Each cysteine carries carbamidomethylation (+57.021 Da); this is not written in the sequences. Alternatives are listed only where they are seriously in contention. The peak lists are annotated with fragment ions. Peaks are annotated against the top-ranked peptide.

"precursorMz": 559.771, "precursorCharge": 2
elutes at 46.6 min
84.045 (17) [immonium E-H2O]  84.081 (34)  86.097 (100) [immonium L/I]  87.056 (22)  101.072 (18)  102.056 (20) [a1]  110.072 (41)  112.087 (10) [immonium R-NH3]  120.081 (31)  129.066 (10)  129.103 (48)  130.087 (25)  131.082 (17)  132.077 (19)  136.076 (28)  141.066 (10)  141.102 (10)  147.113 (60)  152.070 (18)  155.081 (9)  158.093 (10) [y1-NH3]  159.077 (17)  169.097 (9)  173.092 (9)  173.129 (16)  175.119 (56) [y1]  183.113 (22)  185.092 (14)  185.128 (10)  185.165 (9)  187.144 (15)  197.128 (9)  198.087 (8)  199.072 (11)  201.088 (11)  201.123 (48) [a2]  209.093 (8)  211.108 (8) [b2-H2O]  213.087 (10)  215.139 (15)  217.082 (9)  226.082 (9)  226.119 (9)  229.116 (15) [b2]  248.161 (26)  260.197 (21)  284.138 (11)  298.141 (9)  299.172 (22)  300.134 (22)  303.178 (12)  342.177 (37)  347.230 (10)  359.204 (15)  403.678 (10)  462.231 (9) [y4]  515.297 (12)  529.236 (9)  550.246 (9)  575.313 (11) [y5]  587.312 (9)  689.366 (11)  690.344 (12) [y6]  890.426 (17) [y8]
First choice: EVAEDLESAR, 0.99
Monoisotopic mass: 1117.5251 Da; Intensity explained: 28%; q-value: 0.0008; Protein: Nipped-B-like protein scc-2 (scc-2, Q95XZ5); Position in protein: 1190-1199; Measured neutral mass: 1117.527 Da

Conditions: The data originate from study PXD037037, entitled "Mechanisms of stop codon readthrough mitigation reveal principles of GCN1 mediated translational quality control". Organisms in this study: Caenorhabditis elegans and Homo sapiens. Peptides were produced with trypsin as the protease. Measured on Q Exactive HF (HCD).